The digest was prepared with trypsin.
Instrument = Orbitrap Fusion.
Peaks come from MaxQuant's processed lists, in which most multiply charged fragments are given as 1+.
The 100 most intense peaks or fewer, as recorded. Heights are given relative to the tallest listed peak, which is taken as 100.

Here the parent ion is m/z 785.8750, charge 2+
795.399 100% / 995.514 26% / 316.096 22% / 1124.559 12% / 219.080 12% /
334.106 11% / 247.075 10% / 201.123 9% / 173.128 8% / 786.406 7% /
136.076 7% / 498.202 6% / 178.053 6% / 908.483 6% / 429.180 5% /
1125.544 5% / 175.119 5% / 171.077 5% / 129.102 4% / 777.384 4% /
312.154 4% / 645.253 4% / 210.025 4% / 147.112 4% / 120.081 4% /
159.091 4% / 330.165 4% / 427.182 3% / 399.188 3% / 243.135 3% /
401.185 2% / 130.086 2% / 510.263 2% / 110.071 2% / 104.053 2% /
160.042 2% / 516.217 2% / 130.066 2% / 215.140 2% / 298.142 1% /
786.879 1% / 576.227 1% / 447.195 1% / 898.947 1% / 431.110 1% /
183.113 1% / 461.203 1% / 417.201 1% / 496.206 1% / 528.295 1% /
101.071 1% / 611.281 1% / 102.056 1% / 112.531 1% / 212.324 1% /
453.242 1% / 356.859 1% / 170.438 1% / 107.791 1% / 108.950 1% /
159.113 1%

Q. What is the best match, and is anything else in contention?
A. DMSLESIPTSTAYR
Posterior probability: 99%

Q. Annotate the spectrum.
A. 102.056: E immonium, 104.053: M immonium, 136.076: Y immonium, 173.128: int SL-28, 175.119: y1, 183.113: int SL-18, 201.123: int SL, 215.140: int LE-28, 219.080: a2, 243.135: int LE, 247.075: b2, 312.154: int SLE-18, 316.096: b3-18, 330.165: int SLE, 334.106: b3, 417.201: int SLES, 429.180: b4-18, 447.195: b4, 461.203: int MSLE, 510.263: y4, 576.227: b5, 645.253: b6-18, 777.384: y7-18, 795.399: y7, 908.483: y8, 995.514: y9, 1124.559: y10

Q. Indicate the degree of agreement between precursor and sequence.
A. +0.6 ppm, based on a calculated m/z of 785.8745.